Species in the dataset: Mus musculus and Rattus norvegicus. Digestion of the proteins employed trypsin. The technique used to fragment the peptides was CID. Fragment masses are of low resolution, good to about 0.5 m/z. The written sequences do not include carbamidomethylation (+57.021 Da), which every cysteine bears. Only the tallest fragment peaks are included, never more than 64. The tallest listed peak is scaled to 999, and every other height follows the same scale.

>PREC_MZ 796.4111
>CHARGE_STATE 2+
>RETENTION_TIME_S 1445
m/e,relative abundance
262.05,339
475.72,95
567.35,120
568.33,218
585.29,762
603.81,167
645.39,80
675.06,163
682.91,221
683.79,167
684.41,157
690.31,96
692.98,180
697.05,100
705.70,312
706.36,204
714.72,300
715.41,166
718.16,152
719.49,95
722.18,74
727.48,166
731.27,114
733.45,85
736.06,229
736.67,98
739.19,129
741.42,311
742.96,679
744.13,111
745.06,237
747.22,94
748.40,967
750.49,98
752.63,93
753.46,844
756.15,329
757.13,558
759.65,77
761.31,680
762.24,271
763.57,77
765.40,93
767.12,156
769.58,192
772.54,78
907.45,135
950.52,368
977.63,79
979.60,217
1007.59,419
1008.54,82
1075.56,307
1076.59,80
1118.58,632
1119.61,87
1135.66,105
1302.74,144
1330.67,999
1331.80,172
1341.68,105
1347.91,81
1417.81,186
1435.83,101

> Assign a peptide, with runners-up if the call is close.
VQGTAPAPERPPESR (secure, 99%)

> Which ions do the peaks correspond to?
- 262.05: y2
- 567.35: y5-H2O
- 568.33: y10++ or y5-NH3
- 585.29: y5
- 603.81: y11++
- 645.39: y12-H2O++
- 682.91: y13++
- 741.42: y6
- 950.52: y8-NH3
- 1007.59: b10
- 1008.54: b10 13C
- 1118.58: y10-NH3
- 1119.61: y10-NH3 13C
- 1135.66: y10
- 1330.67: b13
- 1331.80: b13 13C
- 1417.81: b14

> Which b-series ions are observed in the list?
b10, b13 and b14.

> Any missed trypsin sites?
Count: 0.

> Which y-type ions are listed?
y2, y5, y6, y10, y11 and y13.